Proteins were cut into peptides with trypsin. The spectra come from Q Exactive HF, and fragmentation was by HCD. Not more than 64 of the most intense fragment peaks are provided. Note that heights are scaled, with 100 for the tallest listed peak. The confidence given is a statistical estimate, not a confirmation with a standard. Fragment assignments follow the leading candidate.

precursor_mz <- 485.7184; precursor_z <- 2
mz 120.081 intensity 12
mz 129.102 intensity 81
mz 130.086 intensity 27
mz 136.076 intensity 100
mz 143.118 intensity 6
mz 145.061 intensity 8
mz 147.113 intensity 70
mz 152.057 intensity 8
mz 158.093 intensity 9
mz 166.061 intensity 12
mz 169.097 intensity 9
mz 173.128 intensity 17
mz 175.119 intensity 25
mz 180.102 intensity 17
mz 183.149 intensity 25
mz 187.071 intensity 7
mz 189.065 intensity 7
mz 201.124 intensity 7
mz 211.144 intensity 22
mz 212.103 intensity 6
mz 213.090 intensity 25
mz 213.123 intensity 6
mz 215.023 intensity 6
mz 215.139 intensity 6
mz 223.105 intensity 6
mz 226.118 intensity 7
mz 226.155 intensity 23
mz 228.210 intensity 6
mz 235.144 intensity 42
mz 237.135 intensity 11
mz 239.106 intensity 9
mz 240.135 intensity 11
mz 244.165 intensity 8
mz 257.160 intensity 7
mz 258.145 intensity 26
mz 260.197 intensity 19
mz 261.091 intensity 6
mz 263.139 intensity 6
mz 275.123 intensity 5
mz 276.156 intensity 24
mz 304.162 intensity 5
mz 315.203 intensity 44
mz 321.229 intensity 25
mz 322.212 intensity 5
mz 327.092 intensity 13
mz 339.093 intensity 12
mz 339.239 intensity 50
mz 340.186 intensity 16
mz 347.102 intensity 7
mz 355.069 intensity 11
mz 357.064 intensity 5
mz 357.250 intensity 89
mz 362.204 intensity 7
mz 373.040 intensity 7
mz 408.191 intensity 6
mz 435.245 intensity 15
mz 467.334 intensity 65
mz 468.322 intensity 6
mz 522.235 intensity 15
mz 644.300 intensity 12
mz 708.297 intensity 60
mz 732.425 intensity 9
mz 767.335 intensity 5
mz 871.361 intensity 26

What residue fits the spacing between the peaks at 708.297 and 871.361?
The interval measures 163.064 and matches tyrosine (Y), residue mass 163.063.

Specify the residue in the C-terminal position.
Lysine, symbol K.

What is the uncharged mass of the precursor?
Result 969.422 Da; calc: (m/z − 1.00728) × 2.

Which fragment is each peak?
m/z 129.102: y1-H2O
m/z 130.086: y1-NH3
m/z 136.076: Y immonium
m/z 147.113: y1
m/z 235.144: a2
m/z 257.160: y2-H2O
m/z 258.145: y2-NH3
m/z 263.139: b2
m/z 347.102: internal GEC(+57.02)
m/z 362.204: y3
m/z 522.235: y4
m/z 708.297: y6
m/z 871.361: y7

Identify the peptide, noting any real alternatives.
VYGEC(+57.02)SQK - 0.99

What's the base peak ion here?
The m/z 136.076 peak is Y immonium, meaning the immonium ion of tyrosine.

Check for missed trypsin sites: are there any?
Zero.